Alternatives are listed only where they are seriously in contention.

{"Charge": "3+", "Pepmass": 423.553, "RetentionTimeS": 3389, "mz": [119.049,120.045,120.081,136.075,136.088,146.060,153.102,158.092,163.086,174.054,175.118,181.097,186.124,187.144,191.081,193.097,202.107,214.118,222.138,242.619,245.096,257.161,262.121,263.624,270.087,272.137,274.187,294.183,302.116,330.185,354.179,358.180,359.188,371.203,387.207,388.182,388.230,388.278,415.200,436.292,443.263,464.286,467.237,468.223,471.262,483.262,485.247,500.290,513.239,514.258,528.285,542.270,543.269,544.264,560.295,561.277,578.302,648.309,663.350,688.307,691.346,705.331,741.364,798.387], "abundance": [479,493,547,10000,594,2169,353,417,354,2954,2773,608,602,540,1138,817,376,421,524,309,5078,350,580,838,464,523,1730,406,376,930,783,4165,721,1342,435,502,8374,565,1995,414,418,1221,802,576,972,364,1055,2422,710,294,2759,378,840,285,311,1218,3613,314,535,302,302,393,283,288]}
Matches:
* PM[Oxidation]ILGYW[Trp->Kynurenin]NVR [uncertain, 55%]
* P[Oxidation]MILGYW[Trp->Kynurenin]NVR [outside chance, 35%]
Protein: Glutathione S-transferase Mu 1 (Gstm1, P10649)
Residues: 2-11
Annotation, taking the likeliest candidate: 175.118 [y1], 274.187 [y2], 388.230 [y3], 578.302 [y4], 741.364 [y5], 798.387 [y6], 245.096 [b2], 358.180 [b3], 471.262 [b4], 528.285 [b5], 691.346 [b6], 158.092 [y1-NH3], 257.161 [y2-NH3], 371.203 [y3-NH3], 560.295 [y4-H2O], 561.277 [y4-NH3], 181.097 [b2-CH4SO], 294.183 [b3-CH4SO], 464.286 [b5-CH4SO], 330.185 [a3], 500.290 [a5], 663.350 [a6], 186.124 [int. NV-CO], 214.118 [int. NV], 136.075 [imm. Y]

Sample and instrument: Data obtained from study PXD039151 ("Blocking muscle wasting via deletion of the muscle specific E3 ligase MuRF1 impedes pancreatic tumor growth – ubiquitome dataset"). Derived from Mus musculus. Digestion of the proteins employed trypsin. Precursors were fragmented using HCD; instrument: Orbitrap Fusion Lumos.